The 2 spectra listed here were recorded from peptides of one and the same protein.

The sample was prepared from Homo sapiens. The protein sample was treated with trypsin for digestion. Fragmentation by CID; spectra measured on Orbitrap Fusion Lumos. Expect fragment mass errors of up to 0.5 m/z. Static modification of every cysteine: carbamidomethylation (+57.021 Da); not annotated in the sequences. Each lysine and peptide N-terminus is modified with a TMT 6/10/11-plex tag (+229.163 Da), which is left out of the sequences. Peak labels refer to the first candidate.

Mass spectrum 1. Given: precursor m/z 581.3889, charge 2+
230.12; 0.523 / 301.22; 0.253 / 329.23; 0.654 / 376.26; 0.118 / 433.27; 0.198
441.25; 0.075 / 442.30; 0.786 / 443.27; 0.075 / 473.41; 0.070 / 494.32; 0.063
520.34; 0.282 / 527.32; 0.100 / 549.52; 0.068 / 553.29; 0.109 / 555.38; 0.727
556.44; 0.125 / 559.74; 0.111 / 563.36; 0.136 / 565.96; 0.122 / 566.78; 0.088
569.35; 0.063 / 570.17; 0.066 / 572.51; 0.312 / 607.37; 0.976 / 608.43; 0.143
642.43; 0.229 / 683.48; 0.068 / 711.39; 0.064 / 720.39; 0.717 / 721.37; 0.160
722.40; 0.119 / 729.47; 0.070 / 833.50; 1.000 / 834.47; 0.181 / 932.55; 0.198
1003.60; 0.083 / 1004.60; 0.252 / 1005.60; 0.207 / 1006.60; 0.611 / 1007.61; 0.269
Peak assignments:
y1 +K: 376.26
y2 +G: 433.27
y3 +S: 520.34
y4 +S: 607.37
y5 +I: 720.39
y6 +L: 833.50
b1 +V: 329.23
b2 +L: 442.30
b3 +I: 555.38
b4 +S: 642.43
b5 +S: 729.47
b5-H2O: 711.39
a1: 301.22
a3: 527.32
parent-H2O^2: 572.51
b2 iso1: 443.27
b3 iso1: 556.44
y4 iso1: 608.43
y5 iso1: 721.37
y6 iso1: 834.47
Peptide call: VLISSGK
Match probability: 99%

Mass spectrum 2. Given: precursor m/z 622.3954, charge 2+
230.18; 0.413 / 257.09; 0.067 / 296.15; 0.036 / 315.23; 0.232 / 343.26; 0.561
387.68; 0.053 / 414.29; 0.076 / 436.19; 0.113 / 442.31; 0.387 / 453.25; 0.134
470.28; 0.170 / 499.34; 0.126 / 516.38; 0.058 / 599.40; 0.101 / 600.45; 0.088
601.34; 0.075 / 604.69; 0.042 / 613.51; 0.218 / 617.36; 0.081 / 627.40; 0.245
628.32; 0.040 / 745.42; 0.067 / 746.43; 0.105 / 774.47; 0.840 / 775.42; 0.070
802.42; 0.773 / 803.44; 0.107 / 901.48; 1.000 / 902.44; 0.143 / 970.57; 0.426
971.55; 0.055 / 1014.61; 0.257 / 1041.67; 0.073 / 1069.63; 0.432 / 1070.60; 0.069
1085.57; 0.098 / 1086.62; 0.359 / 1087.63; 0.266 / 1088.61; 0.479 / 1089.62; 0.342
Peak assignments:
y4: 470.28
y5 +F: 617.36
y6 +Q: 745.42
y7 +G: 802.42
y8 +V: 901.48
b1 +L: 343.26
b2 +V: 442.31
b3 +G: 499.34
b4 +Q: 627.40
b5 +F: 774.47
b7 +PV: 970.57
b8 +V: 1069.63
y2-NH3: 257.09
y4-NH3: 453.25
a1: 315.23
a2: 414.29
a5: 746.43
a8: 1041.67
a4 or y5-H2O: 599.40
parent-H2O^2: 613.51
b4 iso1: 628.32
b5 iso1: 775.42
y7 iso1: 803.44
y8 iso1: 902.44
b7 iso1: 971.55
b8 iso1: 1070.60
Peptide call: LVGQFPVVR
Match probability: 99%

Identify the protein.
Collagen alpha-3(VI) chain (COL6A3, P12111).